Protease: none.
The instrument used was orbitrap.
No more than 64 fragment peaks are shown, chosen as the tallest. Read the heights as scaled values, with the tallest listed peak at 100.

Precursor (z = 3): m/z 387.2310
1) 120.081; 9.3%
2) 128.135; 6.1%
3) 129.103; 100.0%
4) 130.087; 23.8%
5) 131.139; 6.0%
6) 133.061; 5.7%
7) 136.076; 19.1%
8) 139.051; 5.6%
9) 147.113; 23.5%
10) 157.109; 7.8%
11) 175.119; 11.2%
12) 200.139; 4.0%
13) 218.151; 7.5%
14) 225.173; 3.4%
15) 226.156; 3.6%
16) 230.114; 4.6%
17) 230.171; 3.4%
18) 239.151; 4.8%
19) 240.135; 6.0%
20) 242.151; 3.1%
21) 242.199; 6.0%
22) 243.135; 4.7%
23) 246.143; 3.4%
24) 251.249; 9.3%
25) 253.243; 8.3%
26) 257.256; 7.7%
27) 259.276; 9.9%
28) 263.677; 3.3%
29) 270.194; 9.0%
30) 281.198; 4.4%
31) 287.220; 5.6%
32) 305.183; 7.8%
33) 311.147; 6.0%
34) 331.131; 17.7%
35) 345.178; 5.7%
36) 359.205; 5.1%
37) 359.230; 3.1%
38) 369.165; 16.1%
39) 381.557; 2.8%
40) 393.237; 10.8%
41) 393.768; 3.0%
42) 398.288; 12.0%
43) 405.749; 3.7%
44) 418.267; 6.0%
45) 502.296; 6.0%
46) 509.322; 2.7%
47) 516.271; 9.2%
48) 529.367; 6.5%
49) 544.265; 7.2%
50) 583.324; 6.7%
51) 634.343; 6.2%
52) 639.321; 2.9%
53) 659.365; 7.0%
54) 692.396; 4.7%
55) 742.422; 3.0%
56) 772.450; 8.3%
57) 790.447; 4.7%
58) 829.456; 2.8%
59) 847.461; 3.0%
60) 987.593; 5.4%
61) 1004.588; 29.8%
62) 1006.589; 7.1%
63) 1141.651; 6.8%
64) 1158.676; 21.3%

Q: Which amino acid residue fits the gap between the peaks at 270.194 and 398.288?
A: Here the gap is 128.094, a match for lysine (K) with its residue mass of 128.095.

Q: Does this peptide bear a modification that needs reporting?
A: Negative.

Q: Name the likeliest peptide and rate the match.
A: {"RIKQSELSAK": 0.99}

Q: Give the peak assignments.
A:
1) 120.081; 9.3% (unknown)
2) 128.135; 6.1% (unknown)
3) 129.103; 100.0% (y1-H2O)
4) 130.087; 23.8% (y1-NH3)
5) 131.139; 6.0% (unknown)
6) 133.061; 5.7% (unknown)
7) 136.076; 19.1% (unknown)
8) 139.051; 5.6% (unknown)
9) 147.113; 23.5% (y1)
10) 157.109; 7.8% (unknown)
11) 175.119; 11.2% (unknown)
12) 200.139; 4.0% (y2-H2O)
13) 218.151; 7.5% (y2)
14) 225.173; 3.4% (unknown)
15) 226.156; 3.6% (unknown)
16) 230.114; 4.6% (unknown)
17) 230.171; 3.4% (unknown)
18) 239.151; 4.8% (unknown)
19) 240.135; 6.0% (unknown)
20) 242.151; 3.1% (unknown)
21) 242.199; 6.0% (a2)
22) 243.135; 4.7% (unknown)
23) 246.143; 3.4% (unknown)
24) 251.249; 9.3% (unknown)
25) 253.243; 8.3% (unknown)
26) 257.256; 7.7% (unknown)
27) 259.276; 9.9% (unknown)
28) 263.677; 3.3% (b4^2)
29) 270.194; 9.0% (b2)
30) 281.198; 4.4% (unknown)
31) 287.220; 5.6% (unknown)
32) 305.183; 7.8% (y3)
33) 311.147; 6.0% (unknown)
34) 331.131; 17.7% (unknown)
35) 345.178; 5.7% (unknown)
36) 359.205; 5.1% (unknown)
37) 359.230; 3.1% (unknown)
38) 369.165; 16.1% (unknown)
39) 381.557; 2.8% (precursor-NH3^3)
40) 393.237; 10.8% (unknown)
41) 393.768; 3.0% (unknown)
42) 398.288; 12.0% (b3)
43) 405.749; 3.7% (unknown)
44) 418.267; 6.0% (y4)
45) 502.296; 6.0% (y9^2)
46) 509.322; 2.7% (b4-NH3)
47) 516.271; 9.2% (unknown)
48) 529.367; 6.5% (unknown)
49) 544.265; 7.2% (unknown)
50) 583.324; 6.7% (unknown)
51) 634.343; 6.2% (y6)
52) 639.321; 2.9% (unknown)
53) 659.365; 7.0% (unknown)
54) 692.396; 4.7% (unknown)
55) 742.422; 3.0% (b6)
56) 772.450; 8.3% (unknown)
57) 790.447; 4.7% (unknown)
58) 829.456; 2.8% (unknown)
59) 847.461; 3.0% (unknown)
60) 987.593; 5.4% (unknown)
61) 1004.588; 29.8% (unknown)
62) 1006.589; 7.1% (unknown)
63) 1141.651; 6.8% (unknown)
64) 1158.676; 21.3% (unknown)

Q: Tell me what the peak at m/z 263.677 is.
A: The signal at m/z 263.677 corresponds to b4^2, namely the first 4 residues (RIKQ), charge 2+.